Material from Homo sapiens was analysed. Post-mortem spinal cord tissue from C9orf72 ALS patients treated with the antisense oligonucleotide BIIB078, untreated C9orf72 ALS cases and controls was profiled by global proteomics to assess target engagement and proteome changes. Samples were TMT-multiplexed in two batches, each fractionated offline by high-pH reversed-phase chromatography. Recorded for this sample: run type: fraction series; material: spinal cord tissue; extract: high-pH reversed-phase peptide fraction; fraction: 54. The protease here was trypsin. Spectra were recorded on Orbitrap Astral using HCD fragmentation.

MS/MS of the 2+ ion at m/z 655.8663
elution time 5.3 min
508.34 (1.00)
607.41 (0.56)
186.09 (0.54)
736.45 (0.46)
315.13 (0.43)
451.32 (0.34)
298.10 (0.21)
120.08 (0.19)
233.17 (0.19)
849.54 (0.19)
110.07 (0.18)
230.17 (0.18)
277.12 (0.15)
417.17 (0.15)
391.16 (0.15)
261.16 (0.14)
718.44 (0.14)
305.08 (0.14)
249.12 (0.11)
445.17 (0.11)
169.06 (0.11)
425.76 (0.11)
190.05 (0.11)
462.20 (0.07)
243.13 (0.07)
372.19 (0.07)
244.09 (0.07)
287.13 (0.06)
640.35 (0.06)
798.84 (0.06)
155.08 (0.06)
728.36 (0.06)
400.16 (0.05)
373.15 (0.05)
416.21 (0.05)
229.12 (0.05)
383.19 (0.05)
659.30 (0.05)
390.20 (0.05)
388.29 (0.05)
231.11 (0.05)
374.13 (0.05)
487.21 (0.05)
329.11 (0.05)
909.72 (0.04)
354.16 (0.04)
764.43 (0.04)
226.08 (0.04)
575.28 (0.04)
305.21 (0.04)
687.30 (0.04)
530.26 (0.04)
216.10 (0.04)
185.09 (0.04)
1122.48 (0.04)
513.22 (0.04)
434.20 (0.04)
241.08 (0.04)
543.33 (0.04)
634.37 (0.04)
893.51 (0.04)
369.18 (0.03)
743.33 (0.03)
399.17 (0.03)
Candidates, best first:
1. ANEFLEVGK[TMTpro] (99%)
Mods: a TMTpro tag on K9; Precursor mass error: -1.7 ppm; Intensity explained: 74%; Protein: Eukaryotic translation initiation factor 3 subunit A (EIF3A, Q14152); Organism: Homo sapiens; Order taken from the database: A1-N2
Labelled peaks:
508.34,y2
607.41,y3
186.09,b2
736.45,y4
315.13,b3
451.32,y1
298.10,b3-NH3
120.08,imm F
233.17,internal-FL-CO
849.54,y5
277.12,internal-EF
391.16,internal-NEF
261.16,internal-FL
718.44,y4-H2O
249.12,internal-EF-CO
445.17,b4-NH3
169.06,b2-NH3
462.20,b4
243.13,internal-LE
372.19,internal-EFL-H2O
244.09,internal-NE
287.13,a3
373.15,internal-NEF-H2O
229.12,internal-EV
390.20,internal-EFL
226.08,internal-NE-H2O
575.28,b5
305.21,tag ion
687.30,b6-NH3
216.10,internal-NE-CO
434.20,a4